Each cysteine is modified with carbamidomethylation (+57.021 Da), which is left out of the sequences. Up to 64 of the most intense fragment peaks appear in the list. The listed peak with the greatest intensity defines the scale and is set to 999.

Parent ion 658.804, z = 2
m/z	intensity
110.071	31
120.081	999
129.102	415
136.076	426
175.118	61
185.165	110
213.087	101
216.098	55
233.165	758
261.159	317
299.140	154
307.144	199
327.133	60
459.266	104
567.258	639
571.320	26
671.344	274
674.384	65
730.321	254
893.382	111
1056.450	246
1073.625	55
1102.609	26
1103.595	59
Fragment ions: imm. F = 120.081, y1-H2O = 129.102, imm. Y = 136.076, a2 = 233.165, b2 = 261.159, int YY-CO = 299.140, y2 = 307.144, int YY = 327.133, y4 = 567.258, y5 = 730.321, y6 = 893.382, y7 = 1056.450
Putative peptide: FLYYYPYCK
Confidence in the match: high, 99%
PTMs: only the fixed ones; Calculated monoisotopic mass: 1315.5947 Da; Intensity explained: 83%; Bonds covered: 5 of 8; Protein's organism: Pseudomonas putida; Residues the ladder does not order: F1-L2, P6-Y7, C8-K9

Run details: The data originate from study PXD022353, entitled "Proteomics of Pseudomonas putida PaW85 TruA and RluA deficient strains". The sample was obtained from Pseudomonas putida KT2440. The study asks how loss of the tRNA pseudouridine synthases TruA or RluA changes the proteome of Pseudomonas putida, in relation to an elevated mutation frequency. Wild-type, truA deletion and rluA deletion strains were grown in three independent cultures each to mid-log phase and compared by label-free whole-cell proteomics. Experimental condition: strain: PaW85 (KT2440 isogenic); material: whole cells; genotype: rluA deletion; medium: M9 glucose + casamino acids; time: mid-log phase. Proteins were cut into peptides with trypsin. Acquisition was done on LTQ Orbitrap XL.